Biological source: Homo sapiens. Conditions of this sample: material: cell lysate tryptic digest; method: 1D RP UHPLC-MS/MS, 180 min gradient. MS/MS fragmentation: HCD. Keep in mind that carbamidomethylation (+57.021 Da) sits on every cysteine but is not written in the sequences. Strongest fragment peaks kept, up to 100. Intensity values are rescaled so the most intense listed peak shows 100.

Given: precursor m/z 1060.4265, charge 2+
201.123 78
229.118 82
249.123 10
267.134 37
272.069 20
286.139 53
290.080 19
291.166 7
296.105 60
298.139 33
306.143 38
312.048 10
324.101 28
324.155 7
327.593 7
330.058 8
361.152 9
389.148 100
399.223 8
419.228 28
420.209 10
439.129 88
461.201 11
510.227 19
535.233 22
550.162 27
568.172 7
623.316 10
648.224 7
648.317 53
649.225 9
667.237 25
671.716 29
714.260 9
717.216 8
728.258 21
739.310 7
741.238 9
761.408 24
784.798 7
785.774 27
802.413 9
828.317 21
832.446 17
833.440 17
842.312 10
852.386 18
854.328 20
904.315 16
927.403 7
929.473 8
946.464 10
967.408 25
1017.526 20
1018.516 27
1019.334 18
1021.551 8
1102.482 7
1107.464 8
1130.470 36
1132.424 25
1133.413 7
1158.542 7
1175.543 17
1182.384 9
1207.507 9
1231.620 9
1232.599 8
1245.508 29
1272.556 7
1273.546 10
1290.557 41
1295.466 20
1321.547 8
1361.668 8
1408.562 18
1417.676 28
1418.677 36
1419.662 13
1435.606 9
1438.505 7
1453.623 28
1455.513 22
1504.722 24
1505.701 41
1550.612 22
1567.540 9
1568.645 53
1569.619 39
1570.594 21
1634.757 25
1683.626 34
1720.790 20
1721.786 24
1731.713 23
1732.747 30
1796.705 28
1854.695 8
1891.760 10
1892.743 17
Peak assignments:
a2	201.123
b2	229.118
y2-H2O	249.123
y2	267.134
y3-H2O	306.143
y3	324.155
a3	361.152
b3	389.148
internal DLIG	399.223
y4-H2O	419.228
internal CYD	439.129
internal ECYD	568.172
b5-H2O	649.225
b5	667.237
b12 2+	728.258
b13 2+	785.774
y7	802.413
b14 2+	842.312
y9	946.464
y11	1175.543
y12-H2O	1272.556
y12	1290.557
y13-H2O	1435.606
y13	1453.623
b12	1455.513
y14	1568.645
b14	1683.626
y15	1731.713
b15	1796.705
y16	1891.760
First choice: VECYDYDNDGSHDLIGTF
Confidence: high, 99%
Modified residues: only the fixed ones; Theoretical neutral mass: 2118.8477 Da; Precursor mass error: -4.3 ppm; Matched intensity: 40%; Backbone bonds with an ion: 13 of 17; Protein match: Copine-3 (CPNE3, O75131); Taxon: Homo sapiens; Residues whose order the peaks leave open: V1-E2, N8-D9, G10-S11, T17-F18